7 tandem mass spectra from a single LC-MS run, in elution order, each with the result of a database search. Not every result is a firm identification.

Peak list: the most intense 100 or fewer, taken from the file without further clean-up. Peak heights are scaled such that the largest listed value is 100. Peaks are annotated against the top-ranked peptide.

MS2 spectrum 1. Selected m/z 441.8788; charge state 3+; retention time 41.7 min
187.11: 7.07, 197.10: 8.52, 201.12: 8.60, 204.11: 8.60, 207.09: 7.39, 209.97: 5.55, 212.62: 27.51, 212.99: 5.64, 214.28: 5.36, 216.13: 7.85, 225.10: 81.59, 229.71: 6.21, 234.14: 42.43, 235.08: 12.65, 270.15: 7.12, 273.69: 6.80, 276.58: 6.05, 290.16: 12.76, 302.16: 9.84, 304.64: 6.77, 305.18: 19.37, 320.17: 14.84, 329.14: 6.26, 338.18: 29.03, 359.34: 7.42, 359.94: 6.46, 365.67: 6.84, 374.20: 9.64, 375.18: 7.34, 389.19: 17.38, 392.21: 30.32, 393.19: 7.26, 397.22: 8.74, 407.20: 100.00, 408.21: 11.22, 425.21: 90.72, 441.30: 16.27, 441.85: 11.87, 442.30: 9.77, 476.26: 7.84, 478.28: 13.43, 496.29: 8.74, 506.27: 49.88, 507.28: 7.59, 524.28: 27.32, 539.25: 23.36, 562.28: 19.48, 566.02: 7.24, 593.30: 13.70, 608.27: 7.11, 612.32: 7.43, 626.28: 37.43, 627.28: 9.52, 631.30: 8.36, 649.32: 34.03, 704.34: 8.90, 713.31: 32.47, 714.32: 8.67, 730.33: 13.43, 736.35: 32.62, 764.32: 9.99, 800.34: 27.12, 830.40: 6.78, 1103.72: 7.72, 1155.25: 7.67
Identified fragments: y2 +SK (234.14); y3 +A (305.18); y4 +S (392.21); y5 +M[+15.9949] (539.25); y6 +S (626.28); y7 +S (713.31); y8 +S (800.34); b2 +HS (225.10); b3 +L (338.18); b4 +S (425.21); b5 +V (524.28); b8^2+ +SSS (393.19); y2-H2O (216.13); y4-H2O (374.20); y6-CH4SO (562.28); y6-H2O (608.27); y6-H2O^2+ (304.64); y7-CH4SO (649.32); y8-CH4SO (736.35); b2-H2O (207.09); b3-H2O (320.17); b4-H2O (407.20); b4-H2O^2+ (204.11); b5-H2O (506.27); b6-H2O (593.30); a2 (197.10); a4 (397.22); a5 (496.29); internal SV (187.11); internal SL (201.12); internal SM[+15.9949] (235.08); b4-H2O isotope (408.21); b5-H2O isotope (507.28); y6 isotope (627.28); y7 isotope (714.32)
Proposed sequence: HSLSVSSSM[+15.9949]SASK [99%]
Share of listed intensity explained: 75% | Bonds covered: 10 of 12

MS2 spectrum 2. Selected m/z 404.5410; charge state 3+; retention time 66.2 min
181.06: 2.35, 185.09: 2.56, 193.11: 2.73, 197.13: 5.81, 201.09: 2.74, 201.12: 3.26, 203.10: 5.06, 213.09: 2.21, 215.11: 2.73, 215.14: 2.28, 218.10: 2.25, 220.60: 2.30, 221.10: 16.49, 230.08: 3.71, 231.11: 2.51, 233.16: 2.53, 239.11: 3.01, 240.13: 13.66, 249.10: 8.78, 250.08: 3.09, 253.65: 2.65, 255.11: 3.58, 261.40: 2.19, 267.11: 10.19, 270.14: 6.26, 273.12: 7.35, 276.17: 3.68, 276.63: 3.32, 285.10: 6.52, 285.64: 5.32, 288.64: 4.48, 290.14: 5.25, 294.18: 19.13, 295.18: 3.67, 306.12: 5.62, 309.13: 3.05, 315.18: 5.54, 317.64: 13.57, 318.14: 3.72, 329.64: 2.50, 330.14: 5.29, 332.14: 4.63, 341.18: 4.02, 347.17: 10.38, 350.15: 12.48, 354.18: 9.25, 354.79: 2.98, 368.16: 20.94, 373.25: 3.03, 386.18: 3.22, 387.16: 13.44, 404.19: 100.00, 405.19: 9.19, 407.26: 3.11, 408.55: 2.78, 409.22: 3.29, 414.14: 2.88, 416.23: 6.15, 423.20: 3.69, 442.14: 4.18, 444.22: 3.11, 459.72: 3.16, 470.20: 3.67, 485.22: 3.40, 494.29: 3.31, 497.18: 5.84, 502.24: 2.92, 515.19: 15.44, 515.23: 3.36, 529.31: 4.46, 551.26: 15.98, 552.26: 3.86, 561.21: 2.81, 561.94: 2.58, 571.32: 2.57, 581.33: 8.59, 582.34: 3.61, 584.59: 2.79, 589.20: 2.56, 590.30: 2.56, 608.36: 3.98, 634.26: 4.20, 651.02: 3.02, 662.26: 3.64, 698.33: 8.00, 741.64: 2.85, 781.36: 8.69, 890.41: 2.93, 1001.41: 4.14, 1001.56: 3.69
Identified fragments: y2 +FK (294.18); y3 +I (407.26); y4 +S (494.29); y5 +S (581.33); b8^2+ (459.72); y2-H2O (276.17); b2-H2O (240.13); b3-H2O (354.18); b4-H2O (485.22); y2 isotope (295.18); y5 isotope (582.34)
Proposed sequence: EKNMQSSIFK [90%]
Share of listed intensity explained: 13% | Bonds covered: 4 of 9
Looks chimeric with: TEHM[+15.9949]FFGGDR/3 at m/z 404.84, with y2 (290.14); y3 (347.17); b3 (368.16); y4 (404.19); b4 (515.19); y5 (551.26); b5 (662.26); y6 (698.33)

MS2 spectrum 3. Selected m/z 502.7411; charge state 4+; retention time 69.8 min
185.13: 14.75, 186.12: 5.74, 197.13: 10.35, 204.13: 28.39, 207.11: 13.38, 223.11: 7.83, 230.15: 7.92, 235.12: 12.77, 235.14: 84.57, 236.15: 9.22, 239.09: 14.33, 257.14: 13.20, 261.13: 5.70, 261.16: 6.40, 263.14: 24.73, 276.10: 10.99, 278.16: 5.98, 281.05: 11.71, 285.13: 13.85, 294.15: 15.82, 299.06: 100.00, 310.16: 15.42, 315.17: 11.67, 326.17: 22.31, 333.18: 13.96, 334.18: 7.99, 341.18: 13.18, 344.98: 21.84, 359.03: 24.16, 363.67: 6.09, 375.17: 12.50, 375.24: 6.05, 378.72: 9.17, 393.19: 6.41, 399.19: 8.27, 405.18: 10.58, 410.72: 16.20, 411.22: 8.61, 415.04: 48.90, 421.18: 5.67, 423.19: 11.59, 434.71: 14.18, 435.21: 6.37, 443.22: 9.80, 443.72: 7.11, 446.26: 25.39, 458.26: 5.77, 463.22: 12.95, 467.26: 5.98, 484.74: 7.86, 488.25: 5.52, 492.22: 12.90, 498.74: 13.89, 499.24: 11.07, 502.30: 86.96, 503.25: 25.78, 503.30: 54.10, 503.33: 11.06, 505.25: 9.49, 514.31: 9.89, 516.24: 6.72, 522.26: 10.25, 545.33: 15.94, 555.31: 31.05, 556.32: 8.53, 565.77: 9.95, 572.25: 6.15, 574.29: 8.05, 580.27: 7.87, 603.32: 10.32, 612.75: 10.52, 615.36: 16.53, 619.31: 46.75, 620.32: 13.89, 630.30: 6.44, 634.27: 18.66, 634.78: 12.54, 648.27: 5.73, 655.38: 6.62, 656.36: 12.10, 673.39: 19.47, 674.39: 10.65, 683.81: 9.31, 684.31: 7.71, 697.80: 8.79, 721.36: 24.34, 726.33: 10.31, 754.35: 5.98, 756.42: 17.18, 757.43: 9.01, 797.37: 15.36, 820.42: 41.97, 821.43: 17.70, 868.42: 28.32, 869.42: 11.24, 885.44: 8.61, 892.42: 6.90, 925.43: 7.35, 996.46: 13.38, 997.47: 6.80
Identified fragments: y2 +M[+15.9949]K (294.15); y3 +E (423.19); y4 +V (522.26); y5 +P (619.31); y5^2+ (310.16); b2 +VY (263.14); b5 +AGP (488.25); b7 +EH (754.35); b11^2+ (565.77); y2-CH4SO (230.15); y3-H2O (405.18); y4-CH4SO (458.26); y5-CH4SO (555.31); a2 (235.14); a2 isotope (236.15); y5-CH4SO isotope (556.32); y5 isotope (620.32)
Proposed sequence: VYAGPEHPHAAQMPVEM[+15.9949]K [99%]
Share of listed intensity explained: 20% | Bonds covered: 8 of 17
Looks chimeric with: ALM[+15.9949]QVIEGK/2 at m/z 502.78, with b2 (185.13); y2 (204.13); y3 (333.18); y4 (446.26); y5 (545.33); y6 (673.39); y7 (820.42)

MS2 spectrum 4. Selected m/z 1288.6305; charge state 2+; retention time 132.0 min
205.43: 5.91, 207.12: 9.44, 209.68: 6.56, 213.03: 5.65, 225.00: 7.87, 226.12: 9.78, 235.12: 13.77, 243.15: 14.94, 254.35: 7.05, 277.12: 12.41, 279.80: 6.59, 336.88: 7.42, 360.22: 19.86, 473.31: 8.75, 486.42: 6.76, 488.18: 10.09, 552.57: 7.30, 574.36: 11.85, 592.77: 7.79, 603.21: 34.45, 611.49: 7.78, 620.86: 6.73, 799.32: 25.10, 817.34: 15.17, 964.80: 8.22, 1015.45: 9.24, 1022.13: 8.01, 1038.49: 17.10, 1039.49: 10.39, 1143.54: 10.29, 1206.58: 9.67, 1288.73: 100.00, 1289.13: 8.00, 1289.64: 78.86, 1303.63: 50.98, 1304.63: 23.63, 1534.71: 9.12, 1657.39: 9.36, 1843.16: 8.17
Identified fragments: y10 (1038.49); y12 +PA (1206.58); y13 +P (1303.63); b2 +EF (277.12); internal PAG (226.12); y10 isotope (1039.49); y13 isotope (1304.63)
Proposed sequence: EFLNKPAATSDVPPAPAGFDFDAAK [60%]

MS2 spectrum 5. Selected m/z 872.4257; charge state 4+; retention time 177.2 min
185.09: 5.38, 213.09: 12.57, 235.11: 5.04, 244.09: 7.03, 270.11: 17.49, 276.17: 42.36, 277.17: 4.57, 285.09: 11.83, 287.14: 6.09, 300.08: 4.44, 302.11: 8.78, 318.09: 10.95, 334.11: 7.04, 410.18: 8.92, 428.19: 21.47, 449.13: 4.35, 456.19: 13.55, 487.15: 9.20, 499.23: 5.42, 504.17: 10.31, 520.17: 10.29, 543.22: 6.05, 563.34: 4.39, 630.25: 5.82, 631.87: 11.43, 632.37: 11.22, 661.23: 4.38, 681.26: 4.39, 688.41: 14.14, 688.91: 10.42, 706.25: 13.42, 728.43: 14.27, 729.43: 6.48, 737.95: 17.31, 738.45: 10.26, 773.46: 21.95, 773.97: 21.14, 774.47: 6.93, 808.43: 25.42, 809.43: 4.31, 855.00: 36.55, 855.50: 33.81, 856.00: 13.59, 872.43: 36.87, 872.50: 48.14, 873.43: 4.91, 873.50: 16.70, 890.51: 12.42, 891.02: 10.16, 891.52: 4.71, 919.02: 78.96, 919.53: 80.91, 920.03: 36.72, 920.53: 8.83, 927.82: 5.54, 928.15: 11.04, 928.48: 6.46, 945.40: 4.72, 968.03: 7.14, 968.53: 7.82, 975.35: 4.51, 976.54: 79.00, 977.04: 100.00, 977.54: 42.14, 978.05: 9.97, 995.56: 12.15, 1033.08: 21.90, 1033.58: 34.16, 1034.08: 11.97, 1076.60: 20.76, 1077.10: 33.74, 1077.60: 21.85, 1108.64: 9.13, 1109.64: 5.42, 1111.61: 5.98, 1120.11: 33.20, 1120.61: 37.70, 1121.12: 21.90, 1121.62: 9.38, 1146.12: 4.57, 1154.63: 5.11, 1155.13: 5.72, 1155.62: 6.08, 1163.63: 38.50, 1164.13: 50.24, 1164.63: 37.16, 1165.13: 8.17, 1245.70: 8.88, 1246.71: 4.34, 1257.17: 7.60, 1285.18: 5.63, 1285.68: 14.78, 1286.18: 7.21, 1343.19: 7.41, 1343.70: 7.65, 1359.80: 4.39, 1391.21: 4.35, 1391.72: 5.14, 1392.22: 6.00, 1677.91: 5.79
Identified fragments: y2 +TR (276.17); y6 (728.43); y10^2+ (563.34); y11^2+ +H (631.87); y12^2+ +I (688.41); y13^2+ +V (737.95); y14^2+ +A (773.46); y15^2+ +Y (855.00); y16^2+ +A (890.51); y17^2+ +G (919.02); y18^2+ +D (976.54); y19^2+ +I (1033.08); y20^2+ +S (1076.60); y21^2+ +S (1120.11); y22^2+ +S (1163.63); y24^2+ +GW (1285.18); y26^2+ +PD (1391.21); y26^3+ (927.82); b2 +WD (302.11); b4 +SD (504.17); b6 +MA (706.25); b9 +PDG (975.35); y9-NH3 (995.56); y10-NH3 (1108.64); y11-NH3 (1245.70); y18-NH3^2+ (968.03); y21-NH3^2+ (1111.61); y22-H2O^2+ (1154.63); parent^4+ (872.43); internal PD-CO (185.09); internal PD (213.09); internal AY (235.11); internal DGA (244.09); internal PDG (270.11); internal DSD-H2O (300.08); internal DSD (318.09); internal SDM (334.11); internal DSDM (449.13); internal PDGW (456.19); internal PDGWS (543.22); internal PDGWSS (630.25); y2 isotope (277.17); y11^2+ isotope (632.37); y12^2+ isotope (688.91); y6 isotope (729.43); y13^2+ isotope (738.45); y14^2+ isotope (773.97); y14^2+ 2nd isotope (774.47); y15^2+ isotope (855.50); y15^2+ 2nd isotope (856.00); y16^2+ isotope (891.02); y16^2+ 2nd isotope (891.52); y17^2+ isotope (919.53); y17^2+ 2nd isotope (920.03); y17^2+ 3rd isotope (920.53); y26^3+ isotope (928.15); y26^3+ 2nd isotope (928.48); y18-NH3^2+ isotope (968.53); y18^2+ isotope (977.04); y18^2+ 2nd isotope (977.54); y18^2+ 3rd isotope (978.05); y19^2+ isotope (1033.58); y19^2+ 2nd isotope (1034.08); y20^2+ isotope (1077.10); y20^2+ 2nd isotope (1077.60); y10-NH3 isotope (1109.64); y21^2+ isotope (1120.61); y21^2+ 2nd isotope (1121.12); y21^2+ 3rd isotope (1121.62); y22-H2O^2+ isotope (1155.13); y22-H2O^2+ 2nd isotope (1155.62); y22^2+ isotope (1164.13); y22^2+ 2nd isotope (1164.63); y22^2+ 3rd isotope (1165.13); y11-NH3 isotope (1246.71); y24^2+ isotope (1285.68); y24^2+ 2nd isotope (1286.18); y26^2+ isotope (1391.72); y26^2+ 2nd isotope (1392.22)
Proposed sequence: WDSDMAPDGWSSSIDGAYAVIHLAGRPLLETR [99%]
Share of listed intensity explained: 87% | Bonds covered: 20 of 31

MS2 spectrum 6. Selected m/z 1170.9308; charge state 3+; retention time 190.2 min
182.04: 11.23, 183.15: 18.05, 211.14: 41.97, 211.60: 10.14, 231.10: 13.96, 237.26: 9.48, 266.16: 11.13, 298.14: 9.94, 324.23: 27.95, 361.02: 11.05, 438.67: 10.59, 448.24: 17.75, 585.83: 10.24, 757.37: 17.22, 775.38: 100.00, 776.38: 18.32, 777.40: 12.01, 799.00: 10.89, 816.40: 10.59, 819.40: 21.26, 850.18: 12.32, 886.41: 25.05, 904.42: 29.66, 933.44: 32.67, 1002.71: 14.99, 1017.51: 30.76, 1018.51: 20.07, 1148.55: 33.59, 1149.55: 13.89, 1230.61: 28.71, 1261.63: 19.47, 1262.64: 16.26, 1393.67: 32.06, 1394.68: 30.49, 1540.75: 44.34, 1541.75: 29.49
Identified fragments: y4 (448.24); y7 +PTE (775.38); y8 +E (904.42); y9 +I (1017.51); y10 +M (1148.55); y11 +L (1261.63); b8 (933.44); b11 +PTV (1230.61); b12 +Y (1393.67); b13 +F (1540.75); b14^2+ +P (819.40); y7-H2O (757.37); y8-H2O (886.41); internal PL-CO (183.15); internal PL (211.14); internal TE (231.10); internal PLI (324.23); y7 isotope (776.38); y9 isotope (1018.51); y10 isotope (1149.55); y11 isotope (1262.64); b12 isotope (1394.68); b13 isotope (1541.75)
Proposed sequence: LLDYGYHAPTVYFPLIVSEALMIEPTETEAK [90%]
Share of listed intensity explained: 82% | Bonds covered: 11 of 30

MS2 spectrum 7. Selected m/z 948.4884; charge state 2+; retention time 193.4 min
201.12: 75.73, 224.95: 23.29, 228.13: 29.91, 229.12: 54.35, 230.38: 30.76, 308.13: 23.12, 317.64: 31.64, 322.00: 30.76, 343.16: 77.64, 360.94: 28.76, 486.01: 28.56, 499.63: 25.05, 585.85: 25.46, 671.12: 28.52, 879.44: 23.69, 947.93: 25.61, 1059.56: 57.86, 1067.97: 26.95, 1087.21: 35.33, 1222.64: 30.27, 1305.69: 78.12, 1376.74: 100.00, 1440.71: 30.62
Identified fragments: y10 (1222.64); y12 +AF (1440.71); b2 +DI (229.12); b3 +N (343.16); y9-CH4SO (1059.56); y11-CH4SO (1305.69); y12-CH4SO (1376.74); a2 (201.12)
Proposed sequence: DINIAFVNELAM[+15.9949]IFNR [90%]
Share of listed intensity explained: 55% | Bonds covered: 4 of 15

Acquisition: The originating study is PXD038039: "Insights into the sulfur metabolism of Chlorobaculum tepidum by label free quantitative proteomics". The biological material was derived from Chlorobaculum tepidum TLS. The sample: material: whole cell lysate; time: 20 hours post incubation. Proteins were proteolysed with trypsin. Peptide fragmentation: HCD.